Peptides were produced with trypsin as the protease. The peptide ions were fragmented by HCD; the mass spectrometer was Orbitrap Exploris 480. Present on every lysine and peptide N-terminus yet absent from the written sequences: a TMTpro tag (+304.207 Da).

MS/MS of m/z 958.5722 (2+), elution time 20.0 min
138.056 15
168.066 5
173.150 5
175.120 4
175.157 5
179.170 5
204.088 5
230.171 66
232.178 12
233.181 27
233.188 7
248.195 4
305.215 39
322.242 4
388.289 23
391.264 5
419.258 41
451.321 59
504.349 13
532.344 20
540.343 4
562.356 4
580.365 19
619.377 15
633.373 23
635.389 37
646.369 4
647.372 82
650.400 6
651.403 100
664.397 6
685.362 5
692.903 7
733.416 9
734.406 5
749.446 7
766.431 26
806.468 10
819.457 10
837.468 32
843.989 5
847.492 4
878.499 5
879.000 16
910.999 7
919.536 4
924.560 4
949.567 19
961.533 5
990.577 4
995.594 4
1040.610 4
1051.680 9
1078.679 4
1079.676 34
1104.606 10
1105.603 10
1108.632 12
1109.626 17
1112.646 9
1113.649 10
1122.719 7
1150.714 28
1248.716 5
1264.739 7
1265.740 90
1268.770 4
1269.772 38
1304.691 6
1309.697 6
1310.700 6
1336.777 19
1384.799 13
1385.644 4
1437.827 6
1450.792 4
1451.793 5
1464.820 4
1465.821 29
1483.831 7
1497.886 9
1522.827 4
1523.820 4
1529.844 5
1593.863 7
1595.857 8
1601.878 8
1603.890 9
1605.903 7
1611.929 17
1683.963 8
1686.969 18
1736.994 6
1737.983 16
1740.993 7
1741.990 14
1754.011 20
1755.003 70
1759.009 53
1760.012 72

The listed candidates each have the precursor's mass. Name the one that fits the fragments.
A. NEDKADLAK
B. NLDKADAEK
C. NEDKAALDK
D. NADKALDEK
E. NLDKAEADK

The answer is NLDKADAEK, option B.

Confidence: 0.99
Labelled peaks: 451.321 y1, 580.365 y2, 651.403 y3, 766.431 y4, 837.468 y5, 1269.772 y6, 635.389 y6++, 1384.799 y7, 692.903 y7++, 1497.886 y8, 749.446 y8++, 419.258 b1, 532.344 b2, 647.372 b3, 1079.676 b4, 540.343 b4++, 1150.714 b5, 1265.740 b6, 633.373 b6++, 1336.777 b7, 1465.821 b8, 733.416 b8++, 562.356 y2-H2O, 819.457 y5-H2O, 1248.716 b6-NH3, 391.264 a1, 504.349 a2, 619.377 a3, 1051.680 a4, 1122.719 a5, 1437.827 a8, 949.567 parent-H2O++, 734.406 int(DKAD), 305.215 tag ion